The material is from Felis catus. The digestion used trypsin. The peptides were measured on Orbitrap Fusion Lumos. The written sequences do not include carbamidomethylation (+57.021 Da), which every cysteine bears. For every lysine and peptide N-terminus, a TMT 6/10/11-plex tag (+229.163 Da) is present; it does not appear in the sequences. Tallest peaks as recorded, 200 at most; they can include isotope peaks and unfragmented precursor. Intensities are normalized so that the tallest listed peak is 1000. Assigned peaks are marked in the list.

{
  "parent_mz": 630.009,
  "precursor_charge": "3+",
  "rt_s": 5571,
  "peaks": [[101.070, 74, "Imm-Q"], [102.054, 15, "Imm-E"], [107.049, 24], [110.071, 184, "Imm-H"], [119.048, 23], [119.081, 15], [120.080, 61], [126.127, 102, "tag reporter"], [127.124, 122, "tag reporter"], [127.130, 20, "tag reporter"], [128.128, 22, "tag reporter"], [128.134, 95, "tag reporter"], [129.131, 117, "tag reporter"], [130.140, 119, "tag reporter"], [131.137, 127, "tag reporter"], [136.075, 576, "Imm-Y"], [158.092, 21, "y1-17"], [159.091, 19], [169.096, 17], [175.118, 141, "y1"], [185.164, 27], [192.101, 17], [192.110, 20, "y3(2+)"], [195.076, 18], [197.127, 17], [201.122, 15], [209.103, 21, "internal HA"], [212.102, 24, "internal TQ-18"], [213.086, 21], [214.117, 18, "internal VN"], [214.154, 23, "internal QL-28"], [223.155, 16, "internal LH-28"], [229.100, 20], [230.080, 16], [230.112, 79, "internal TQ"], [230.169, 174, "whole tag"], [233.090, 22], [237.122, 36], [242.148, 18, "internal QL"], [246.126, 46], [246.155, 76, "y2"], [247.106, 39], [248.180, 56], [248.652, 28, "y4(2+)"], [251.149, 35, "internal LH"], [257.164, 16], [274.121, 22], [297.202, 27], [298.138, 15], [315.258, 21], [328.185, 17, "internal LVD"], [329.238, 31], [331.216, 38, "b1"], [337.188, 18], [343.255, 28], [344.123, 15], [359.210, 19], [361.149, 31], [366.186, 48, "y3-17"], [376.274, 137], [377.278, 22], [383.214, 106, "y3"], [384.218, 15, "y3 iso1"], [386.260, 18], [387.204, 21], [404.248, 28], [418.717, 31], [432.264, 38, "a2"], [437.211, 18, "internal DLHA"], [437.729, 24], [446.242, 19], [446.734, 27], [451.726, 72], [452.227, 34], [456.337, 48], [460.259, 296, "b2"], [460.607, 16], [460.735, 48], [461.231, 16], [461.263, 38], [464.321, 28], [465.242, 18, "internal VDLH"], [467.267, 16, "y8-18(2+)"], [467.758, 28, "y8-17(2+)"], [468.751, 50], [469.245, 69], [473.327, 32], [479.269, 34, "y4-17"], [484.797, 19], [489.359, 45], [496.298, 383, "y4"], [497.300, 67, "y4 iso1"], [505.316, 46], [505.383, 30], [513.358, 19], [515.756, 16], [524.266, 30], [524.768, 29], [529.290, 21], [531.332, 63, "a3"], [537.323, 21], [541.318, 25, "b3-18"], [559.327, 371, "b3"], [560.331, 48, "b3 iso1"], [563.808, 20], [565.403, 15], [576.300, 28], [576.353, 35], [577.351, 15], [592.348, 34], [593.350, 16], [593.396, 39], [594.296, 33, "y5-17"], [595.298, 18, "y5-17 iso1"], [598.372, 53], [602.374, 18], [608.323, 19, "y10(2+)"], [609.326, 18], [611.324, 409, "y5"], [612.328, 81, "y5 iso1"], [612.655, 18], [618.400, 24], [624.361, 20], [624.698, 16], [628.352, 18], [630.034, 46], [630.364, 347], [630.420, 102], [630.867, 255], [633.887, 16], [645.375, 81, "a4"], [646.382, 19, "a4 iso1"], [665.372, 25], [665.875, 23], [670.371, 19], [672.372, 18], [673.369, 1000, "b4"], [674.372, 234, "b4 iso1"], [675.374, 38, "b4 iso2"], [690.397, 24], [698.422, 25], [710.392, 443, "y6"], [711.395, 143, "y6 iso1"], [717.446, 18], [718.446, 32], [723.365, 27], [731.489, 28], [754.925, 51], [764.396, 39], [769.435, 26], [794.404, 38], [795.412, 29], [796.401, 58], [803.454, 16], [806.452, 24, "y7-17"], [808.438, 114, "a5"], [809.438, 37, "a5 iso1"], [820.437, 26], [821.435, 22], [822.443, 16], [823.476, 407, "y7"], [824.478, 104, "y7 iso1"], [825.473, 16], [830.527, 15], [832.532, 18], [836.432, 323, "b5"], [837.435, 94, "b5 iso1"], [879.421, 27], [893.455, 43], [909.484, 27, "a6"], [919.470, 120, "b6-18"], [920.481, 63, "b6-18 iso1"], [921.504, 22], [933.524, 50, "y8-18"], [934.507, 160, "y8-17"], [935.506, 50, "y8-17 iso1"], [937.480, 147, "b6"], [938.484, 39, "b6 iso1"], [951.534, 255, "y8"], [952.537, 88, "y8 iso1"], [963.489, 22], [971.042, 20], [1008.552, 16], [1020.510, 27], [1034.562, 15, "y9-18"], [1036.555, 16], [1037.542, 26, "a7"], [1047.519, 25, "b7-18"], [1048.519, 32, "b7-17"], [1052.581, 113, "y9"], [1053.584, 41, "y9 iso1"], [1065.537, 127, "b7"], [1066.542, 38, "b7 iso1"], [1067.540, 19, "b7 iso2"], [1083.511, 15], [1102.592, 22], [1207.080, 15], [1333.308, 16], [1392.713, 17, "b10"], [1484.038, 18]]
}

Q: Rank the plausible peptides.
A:
1. TEVNYTQLVDLHAR 0.99